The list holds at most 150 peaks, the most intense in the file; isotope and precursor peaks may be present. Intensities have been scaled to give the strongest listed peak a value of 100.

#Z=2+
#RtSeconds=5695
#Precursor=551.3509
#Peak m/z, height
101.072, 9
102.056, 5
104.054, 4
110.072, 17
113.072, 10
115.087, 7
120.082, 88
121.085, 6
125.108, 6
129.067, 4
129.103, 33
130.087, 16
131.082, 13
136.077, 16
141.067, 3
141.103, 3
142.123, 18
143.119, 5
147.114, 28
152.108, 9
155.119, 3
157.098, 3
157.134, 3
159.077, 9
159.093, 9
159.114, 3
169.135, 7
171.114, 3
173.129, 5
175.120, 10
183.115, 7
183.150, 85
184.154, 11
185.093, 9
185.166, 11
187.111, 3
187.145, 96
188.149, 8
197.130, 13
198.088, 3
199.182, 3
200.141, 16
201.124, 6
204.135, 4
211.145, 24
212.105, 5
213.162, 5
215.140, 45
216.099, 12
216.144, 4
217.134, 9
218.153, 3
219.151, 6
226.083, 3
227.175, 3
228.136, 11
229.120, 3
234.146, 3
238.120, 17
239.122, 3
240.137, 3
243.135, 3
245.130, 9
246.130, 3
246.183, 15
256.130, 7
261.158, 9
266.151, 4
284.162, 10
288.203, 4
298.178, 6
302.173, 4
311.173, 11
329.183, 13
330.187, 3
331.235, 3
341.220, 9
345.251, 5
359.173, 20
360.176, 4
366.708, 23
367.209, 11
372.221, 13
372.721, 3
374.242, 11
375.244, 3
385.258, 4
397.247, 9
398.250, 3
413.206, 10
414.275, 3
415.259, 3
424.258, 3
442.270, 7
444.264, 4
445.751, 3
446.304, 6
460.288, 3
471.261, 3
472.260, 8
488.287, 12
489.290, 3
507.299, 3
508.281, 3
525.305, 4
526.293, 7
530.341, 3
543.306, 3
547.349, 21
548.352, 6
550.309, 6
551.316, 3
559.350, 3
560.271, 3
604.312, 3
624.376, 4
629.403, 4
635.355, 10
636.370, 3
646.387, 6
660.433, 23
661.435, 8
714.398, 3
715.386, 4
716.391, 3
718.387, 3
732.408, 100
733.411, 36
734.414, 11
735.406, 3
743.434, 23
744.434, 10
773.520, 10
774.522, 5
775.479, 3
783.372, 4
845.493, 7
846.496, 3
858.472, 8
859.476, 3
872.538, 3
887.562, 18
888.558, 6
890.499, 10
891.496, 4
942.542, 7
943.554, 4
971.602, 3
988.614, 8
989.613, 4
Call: LTNLLTTVVK
ID confidence: 0.99
PTMs: none
Formula: C50H92N12O15
Explained intensity: 29%
Cleavages seen: 9 of 9
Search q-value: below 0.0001
Protein match: Dihydroorotate dehydrogenase (quinone), mitochondrial (URA9, Q874I4)
Species: Candida albicans
Stretches of unproven order: none
Fragment annotation:
y1+ 147.114
y2+ 246.183
y3+ 345.251
y4+ 446.304
y5+ 547.349
y6+ 660.433
y7+ 773.520
y8+ 887.562
y9+ 988.614
b2+ 215.140
b3+ 329.183
b4+ 442.270
y1-H2O+ 129.103
y1-NH3+ 130.087
b2-H2O+ 197.130
b3-H2O+ 311.173
b4-H2O+ 424.258
a2+ 187.145
a4+ 414.275
internal TTV-H2O 284.162
internal TTV 302.173
internal NLL 341.220
internal LTTV 415.259
a2+ isotope 188.149
b2+ isotope 216.144
b3+ isotope 330.187
y5+ isotope 548.352
y6+ isotope 661.435
y7+ isotope 774.522
y8+ isotope 888.558
y9+ isotope 989.613
Probably mixed in: GTPLPFNLGGK (2+), giving b2+ 159.077, y2+ 204.135, b3+ 256.130, y3+ 261.158, y4+ 374.242, y5+ 488.287, y6+ 635.355, y7+ 732.408, y8+ 845.493, y9+ 942.542

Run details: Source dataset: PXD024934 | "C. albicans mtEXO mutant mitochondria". The sample was obtained from Candida albicans. Experimental condition: material: isolated mitochondria; extract: FASP trypsin digest. Protease for the digest: trypsin. Spectra were acquired by HCD fragmentation; the instrument was LTQ Orbitrap Elite.